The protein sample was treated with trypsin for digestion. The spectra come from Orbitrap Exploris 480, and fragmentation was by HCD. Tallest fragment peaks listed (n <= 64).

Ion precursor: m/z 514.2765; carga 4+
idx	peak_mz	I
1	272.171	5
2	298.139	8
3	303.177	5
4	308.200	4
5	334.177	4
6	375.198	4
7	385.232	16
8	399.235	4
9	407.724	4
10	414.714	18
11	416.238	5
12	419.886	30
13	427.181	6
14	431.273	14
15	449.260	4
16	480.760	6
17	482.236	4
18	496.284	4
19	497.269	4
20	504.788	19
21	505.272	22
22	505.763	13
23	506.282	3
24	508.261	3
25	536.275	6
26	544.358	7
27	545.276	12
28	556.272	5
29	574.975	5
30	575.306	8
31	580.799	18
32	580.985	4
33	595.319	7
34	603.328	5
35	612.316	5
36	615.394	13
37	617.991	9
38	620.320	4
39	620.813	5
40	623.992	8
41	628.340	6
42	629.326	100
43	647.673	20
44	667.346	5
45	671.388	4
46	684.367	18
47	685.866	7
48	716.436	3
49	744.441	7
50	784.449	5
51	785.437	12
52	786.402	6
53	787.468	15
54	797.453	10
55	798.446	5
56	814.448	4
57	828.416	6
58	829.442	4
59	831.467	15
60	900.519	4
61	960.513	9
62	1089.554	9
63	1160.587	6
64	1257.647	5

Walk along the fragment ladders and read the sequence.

The neutral mass calculated from the precursor m/z 514.2765 and charge 4+ is 2053.077 Da.

y ions read from the C-terminal end; the starting point is water plus a proton (19.018):
y2 303.177: +284.159 = a mass that would fit Q + R
y3 431.273: +128.096 = K
y4 544.358: +113.085 = L/I
y5 615.394: +71.036 = A
y6 744.441: +129.047 = E
y7 831.467: +87.026 = S
y8 960.513: +129.046 = E
y9 1089.554: +129.041 = E
y10 1160.587: +71.033 = A
y11 1257.647: +97.060 = P
Difference between MH+ and the last y ion: 796.44 = a stretch that the mass alone does not identify

b fragments, read from the N-terminus, starting with one proton (1.007):
b 556.272: +555.265 = a stretch that the mass alone does not identify
b 684.367: +128.095 = K
b 797.453: +113.086 = L/I

Reading, N- to C-terminus: {555.265}KLPAEESEALK{284.159} (unresolved stretches are given as masses). L = Leu or Ile.

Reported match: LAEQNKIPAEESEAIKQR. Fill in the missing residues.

- LAEQN: calculated 555.265, observed 555.265
- QR: calculated 284.160, observed 284.159
The whole peptide comes to 2053.080 Da, against 2053.077 measured.

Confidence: almost certain, 99%
Peak identities:
298.139,internal PAE
303.177,y2
308.200,y5^2+
334.177,b6-NH3^2+
399.235,b7^2+
407.724,y7-NH3^2+
416.238,y7^2+
419.886,y11^3+
427.181,internal PAEE
431.273,y3
480.760,y8^2+
536.275,y9-H2O^2+
544.358,y4
545.276,y9^2+
556.272,b5
580.799,y10^2+
580.985,y15^3+
612.316,b11^2+
615.394,y5
620.320,y11-H2O^2+
620.813,y11-NH3^2+
623.992,y16^3+
629.326,y11^2+
647.673,y17^3+
667.346,b6-NH3
684.367,b6
685.866,y12^2+
744.441,y6
797.453,b7
814.448,y7-NH3
831.467,y7
960.513,y8
1089.554,y9
1160.587,y10
1257.647,y11